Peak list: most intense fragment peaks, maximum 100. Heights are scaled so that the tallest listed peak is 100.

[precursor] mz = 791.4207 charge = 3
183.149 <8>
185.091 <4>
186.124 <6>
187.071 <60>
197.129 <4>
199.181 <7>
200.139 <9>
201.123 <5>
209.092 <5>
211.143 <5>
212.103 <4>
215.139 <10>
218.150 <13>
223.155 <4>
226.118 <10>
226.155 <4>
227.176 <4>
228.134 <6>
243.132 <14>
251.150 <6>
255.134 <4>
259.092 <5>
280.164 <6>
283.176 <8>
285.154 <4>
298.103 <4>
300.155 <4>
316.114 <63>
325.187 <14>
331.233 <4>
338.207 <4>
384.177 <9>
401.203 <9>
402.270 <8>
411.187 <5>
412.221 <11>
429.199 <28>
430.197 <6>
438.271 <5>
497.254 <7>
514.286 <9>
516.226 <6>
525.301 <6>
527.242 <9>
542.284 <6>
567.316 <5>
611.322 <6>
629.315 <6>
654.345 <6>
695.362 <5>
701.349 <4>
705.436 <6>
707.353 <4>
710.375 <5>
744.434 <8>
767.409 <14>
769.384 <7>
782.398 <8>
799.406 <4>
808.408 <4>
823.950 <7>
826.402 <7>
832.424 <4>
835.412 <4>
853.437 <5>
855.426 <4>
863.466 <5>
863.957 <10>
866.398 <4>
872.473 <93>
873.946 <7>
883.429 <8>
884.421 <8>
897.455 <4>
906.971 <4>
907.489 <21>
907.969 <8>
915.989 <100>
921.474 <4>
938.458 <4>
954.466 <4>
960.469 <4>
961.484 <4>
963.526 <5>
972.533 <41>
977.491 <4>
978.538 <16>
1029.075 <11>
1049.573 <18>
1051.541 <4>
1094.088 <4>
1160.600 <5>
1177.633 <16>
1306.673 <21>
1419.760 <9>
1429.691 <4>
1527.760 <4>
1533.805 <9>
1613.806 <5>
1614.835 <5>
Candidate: GEELLSPLNLEQAAYARDALAK
Certainty: confident
Next best: n/a
Mods: none
Formula: C104H170N28O35
Monoisotopic mass: 2371.2383 Da
Mass error: +0.8 ppm
Matched intensity: 71%
Source protein: Unconventional myosin-Ic (Myo1c, Q9WTI7)
Protein positions: 362-383
Taxon: Mus musculus
Neutral mass: 2371.240 Da
Fragment ions: 915.989 [y17^2+], 872.473 [y16^2+], 316.114 [b3], 187.071 [b2], 972.533 [y18^2+], 429.199 [b4], 1306.673 [y12], 1049.573 [y10], 1177.633 [y11], 978.538 [y9], 325.187 [internal PLN], 243.132 [internal EL], 767.409 [y14^2+], 218.150 [y2], 412.221 [internal SPLN], 1029.075 [y19^2+], 215.139 [internal EL-CO], 863.957 [y16-NH3^2+], 200.139 [y2-H2O], 401.203 [a4], 1533.805 [y14], 1419.760 [y13], 514.286 [a5], 744.434 [y7], 183.149 [internal PL-CO], 402.270 [y4], 823.950 [y15^2+], 199.181 [internal LL-CO], 228.134 [internal LN], 542.284 [b5], 629.315 [b6], 259.092 [internal EE], 438.271 [internal PLNL], 211.143 [internal PL], 1160.600 [y11-NH3], 567.316 [internal PLNLE], 963.526 [y18-H2O^2+], 863.466 [y16-H2O^2+], 710.375 [y13^2+], 201.123 [y2-NH3], 411.187 [b4-H2O], 185.091 [internal SP], 300.155 [internal DAL], 331.233 [y3], 227.176 [internal LL], 298.103 [b3-H2O], 977.491 [b18-NH3^2+]

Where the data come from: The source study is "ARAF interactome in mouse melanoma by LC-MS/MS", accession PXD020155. Source species: Mus musculus. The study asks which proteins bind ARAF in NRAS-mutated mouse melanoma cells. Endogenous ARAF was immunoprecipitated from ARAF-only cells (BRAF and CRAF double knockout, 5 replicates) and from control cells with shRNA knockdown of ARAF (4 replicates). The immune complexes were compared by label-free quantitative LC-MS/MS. Sample details: strain: NRAS-mutated mouse melanoma cells; material: cultured melanoma cells; medium: HAM F-12 with 10% fetal bovine serum; extract: anti-ARAF immunoprecipitation, on-bead tryptic digest. Digestion protease: trypsin. MS instrument: Q Exactive HF-X | fragmentation: HCD.